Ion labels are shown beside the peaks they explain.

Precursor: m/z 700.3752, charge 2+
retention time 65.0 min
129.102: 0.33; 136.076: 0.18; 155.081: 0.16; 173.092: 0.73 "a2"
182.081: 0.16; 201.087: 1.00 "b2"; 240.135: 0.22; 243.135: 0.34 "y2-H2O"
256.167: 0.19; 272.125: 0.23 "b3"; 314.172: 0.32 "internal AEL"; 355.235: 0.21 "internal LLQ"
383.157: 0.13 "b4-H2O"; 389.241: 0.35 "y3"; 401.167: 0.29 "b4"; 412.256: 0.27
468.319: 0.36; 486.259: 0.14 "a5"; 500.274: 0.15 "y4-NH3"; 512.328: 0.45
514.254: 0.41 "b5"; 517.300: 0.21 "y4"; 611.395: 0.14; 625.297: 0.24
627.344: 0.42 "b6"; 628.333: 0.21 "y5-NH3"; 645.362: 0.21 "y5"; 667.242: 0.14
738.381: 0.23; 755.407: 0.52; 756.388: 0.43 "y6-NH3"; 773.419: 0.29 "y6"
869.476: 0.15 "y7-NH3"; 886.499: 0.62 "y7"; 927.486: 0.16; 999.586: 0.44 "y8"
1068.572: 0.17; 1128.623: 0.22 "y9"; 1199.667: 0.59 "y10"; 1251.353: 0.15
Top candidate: AEAELLQQQKEL (almost certain)
Mods: none | Formula: C60H102N16O22 | Explained intensity: 67% | Protein: Plectin (PLEC, Q15149) | Protein positions: 2464-2475 | Measured neutral mass: 1398.736 Da | Residues the ladder does not order: A1-E2, K10-L12

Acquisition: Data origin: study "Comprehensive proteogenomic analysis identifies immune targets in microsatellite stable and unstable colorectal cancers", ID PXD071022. The biological source of the sample is Homo sapiens. Sample conditions: material: primary tumor tissue (colon); clinical group: colorectal signet ring cell carcinoma; extract: HLA class I peptides (W6/32 immunoprecipitation). No digest: the peptides were measured without adding a protease. Acquired on Orbitrap Ascend.